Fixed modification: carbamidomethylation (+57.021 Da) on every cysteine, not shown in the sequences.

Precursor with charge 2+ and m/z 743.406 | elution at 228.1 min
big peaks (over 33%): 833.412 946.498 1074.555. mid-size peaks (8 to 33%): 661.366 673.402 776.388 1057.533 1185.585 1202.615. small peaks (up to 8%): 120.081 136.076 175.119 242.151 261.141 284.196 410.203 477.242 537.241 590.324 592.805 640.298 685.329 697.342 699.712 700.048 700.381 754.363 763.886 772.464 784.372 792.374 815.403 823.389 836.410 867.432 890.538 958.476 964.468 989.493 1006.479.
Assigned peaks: 175.119 = y1 | 242.151 = internal-LQ | 284.196 = b3 | 477.242 = y4 | 590.324 = y5 | 592.805 = y11-H2O 2+ | 661.366 = y6 | 776.388 = y7 | 815.403 = y8-H2O | 833.412 = y8 | 946.498 = y9 | 1057.533 = y10-NH3 | 1074.555 = y10 | 1185.585 = y11-NH3 | 1202.615 = y11
ID: GLLQQIGDALSSQR
Conf.: near certain, 99%
Modified residues: none | Formula: C62H108N20O22 | Matched intensity: 78% | Cleavages seen: 9 of 13 | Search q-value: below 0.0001 | From protein: Alpha-1,3-mannosyl-glycoprotein 2-beta-N-acetylglucosaminyltransferase (MGAT1, P26572) | Position in protein: 70-83 | Observed mass: 1484.797 Da

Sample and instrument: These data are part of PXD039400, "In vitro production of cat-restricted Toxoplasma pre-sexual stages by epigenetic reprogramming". The study covers Homo sapiens and Toxoplasma gondii RH. Experimental condition: strain: RH AP2XII-1 mAID / AP2XI-2 mAID; material: infected human foreskin fibroblast cells; genotype: AP2XII-1 and AP2XI-2 conditional double knockdown (auxin-inducible degron); treatment: indole-3-acetic acid (AP2 depletion); time: 48 h; medium: DMEM with 10% fetal bovine serum. Protease for the digest: trypsin. Instrument: Q Exactive HF.